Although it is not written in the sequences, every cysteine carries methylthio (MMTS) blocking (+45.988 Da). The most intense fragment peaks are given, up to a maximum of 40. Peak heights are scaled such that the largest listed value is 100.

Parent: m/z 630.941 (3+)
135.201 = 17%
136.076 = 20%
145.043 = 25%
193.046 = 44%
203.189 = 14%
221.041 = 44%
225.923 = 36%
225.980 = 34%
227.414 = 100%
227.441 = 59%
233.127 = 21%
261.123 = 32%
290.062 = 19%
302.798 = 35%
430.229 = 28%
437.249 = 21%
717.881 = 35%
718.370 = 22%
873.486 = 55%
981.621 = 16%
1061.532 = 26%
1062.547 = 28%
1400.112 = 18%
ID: CASCPYLGMPAFKPGEK
Confidence in the match: very likely
Elemental formula: C82H127N19O22S5; Calculated monoisotopic mass: 1889.8007 Da; Intensity explained: 39%; Bond coverage: 5 of 16; Species: Homo sapiens; Precursor neutral mass: 1889.801 Da; Order not shown by the fragments: C1-A2, S3-C4, P5-L7, G8-M9, P10-K13, P14-K17
Fragment assignments:
- immonium Y, 136.076
- a2, 193.046
- b2, 221.041
- b3-H2O, 290.062
- y4, 430.229
- y8(2+), 437.249
- y13(2+), 717.881
- y8, 873.486
- y10, 1061.532

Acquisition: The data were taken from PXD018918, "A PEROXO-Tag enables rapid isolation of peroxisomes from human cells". The sample analysed here came from Homo sapiens. Experimental condition: strain: HEK293T; material: whole-cell lysate; extract: none (whole-cell digest); pool: Control-PEROXO and HA-PEROXO cells combined, high pH fractionated. Proteins were cut into peptides with trypsin. Mass spectrometer: Q Exactive HF-X.